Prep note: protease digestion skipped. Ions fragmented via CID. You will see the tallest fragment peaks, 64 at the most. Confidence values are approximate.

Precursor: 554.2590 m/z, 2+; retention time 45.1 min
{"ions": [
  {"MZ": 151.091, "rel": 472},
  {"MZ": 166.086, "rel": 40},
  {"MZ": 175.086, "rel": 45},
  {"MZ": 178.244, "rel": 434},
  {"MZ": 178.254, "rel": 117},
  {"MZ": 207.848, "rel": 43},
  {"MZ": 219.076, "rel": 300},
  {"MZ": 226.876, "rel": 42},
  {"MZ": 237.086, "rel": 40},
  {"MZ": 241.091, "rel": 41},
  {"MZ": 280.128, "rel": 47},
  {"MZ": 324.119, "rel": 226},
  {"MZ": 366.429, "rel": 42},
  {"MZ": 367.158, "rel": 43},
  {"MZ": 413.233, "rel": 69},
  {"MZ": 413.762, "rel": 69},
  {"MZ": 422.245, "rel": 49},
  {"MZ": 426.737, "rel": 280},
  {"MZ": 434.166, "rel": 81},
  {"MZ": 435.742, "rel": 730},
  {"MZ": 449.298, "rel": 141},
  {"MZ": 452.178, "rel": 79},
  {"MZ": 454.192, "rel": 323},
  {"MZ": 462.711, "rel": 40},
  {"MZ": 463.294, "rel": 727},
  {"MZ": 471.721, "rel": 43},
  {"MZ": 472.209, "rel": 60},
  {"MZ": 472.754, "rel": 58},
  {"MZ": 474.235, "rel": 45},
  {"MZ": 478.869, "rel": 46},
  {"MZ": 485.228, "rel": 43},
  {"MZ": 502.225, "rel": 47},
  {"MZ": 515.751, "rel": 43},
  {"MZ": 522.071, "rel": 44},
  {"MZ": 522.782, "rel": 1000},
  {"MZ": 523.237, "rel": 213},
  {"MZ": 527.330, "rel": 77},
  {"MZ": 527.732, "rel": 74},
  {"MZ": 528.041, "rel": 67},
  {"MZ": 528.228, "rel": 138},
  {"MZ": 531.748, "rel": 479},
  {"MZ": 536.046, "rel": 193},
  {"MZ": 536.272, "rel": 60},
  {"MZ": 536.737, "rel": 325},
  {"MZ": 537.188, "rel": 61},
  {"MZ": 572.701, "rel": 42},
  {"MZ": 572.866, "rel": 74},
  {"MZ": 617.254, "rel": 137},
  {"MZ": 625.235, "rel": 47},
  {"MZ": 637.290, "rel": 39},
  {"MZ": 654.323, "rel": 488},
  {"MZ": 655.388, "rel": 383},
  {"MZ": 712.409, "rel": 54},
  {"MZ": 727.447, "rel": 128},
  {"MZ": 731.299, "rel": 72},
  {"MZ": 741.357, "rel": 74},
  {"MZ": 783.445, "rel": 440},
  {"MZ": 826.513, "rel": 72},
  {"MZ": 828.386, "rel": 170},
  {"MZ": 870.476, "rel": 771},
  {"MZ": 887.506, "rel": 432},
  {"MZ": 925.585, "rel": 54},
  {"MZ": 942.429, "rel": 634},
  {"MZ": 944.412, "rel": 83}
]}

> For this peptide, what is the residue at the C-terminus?
Phenylalanine, written F.

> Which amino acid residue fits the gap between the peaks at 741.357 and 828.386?
Gap: 87.029 | Match: serine (S) | Residue mass: 87.032

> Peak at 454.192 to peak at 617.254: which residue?
The two peaks differ by 163.062; this matches tyrosine (Y), residue mass 163.063.

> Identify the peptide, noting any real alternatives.
1. KTFNYSSNF - 99%

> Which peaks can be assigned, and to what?
166.09: y1, 280.13: y2, 367.16: y3, 454.19: y4, 617.25: y5, 731.30: y6, 654.32: b5, 741.36: b6, 828.39: b7, 942.43: b8, 471.72: b8++, 474.24: b4-NH3, 637.29: b5-NH3, 462.71: b8-H2O++